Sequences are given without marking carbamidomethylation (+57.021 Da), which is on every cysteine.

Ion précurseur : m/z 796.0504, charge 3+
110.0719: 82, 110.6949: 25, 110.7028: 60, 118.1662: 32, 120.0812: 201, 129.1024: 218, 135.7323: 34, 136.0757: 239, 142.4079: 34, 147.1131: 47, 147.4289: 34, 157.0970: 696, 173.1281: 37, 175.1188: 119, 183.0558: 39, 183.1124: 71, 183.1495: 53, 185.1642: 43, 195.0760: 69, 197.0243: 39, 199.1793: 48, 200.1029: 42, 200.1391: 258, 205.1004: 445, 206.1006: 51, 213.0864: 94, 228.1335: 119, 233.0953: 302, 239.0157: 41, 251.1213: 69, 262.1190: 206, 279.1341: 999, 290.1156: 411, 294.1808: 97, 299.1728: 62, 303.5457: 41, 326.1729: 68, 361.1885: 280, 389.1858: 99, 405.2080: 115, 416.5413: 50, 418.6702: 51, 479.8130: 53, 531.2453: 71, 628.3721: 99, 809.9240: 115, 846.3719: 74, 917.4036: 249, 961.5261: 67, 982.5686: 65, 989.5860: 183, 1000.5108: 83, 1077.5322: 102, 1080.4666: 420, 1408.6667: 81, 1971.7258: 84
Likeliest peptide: TMGVMFTPLTVKYAYYDTER
Posterior probability: 99%
Formula: C109H164N24O32S2 | Precursor error: -3.8 ppm | From protein: Eukaryotic translation initiation factor 3 subunit F (EIF3F, O00303) | Position in protein: 227-246 | Species: Homo sapiens | Neutral mass: 2385.129 Da | Stretches of unproven order: T1-M2, M5-T7, P8-L9, T10-K12, Y15-D17, T18-E19
Fragment annotation: 120.0812 F immonium, 129.1024 internal-GV-CO, 136.0757 Y immonium, 157.0970 internal-GV, 175.1188 y1+, 205.1004 a2+, 233.0953 b2+, 262.1190 a3+, 290.1156 b3+, 361.1885 a4+, 389.1858 b4+, 405.2080 y3+, 809.9240 y13++, 846.3719 y6+, 917.4036 y7+, 1077.5322 y18++, 1080.4666 y8+, 1408.6667 y11+

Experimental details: The sample is from Homo sapiens. The protease used was trypsin. Fragmentation = HCD.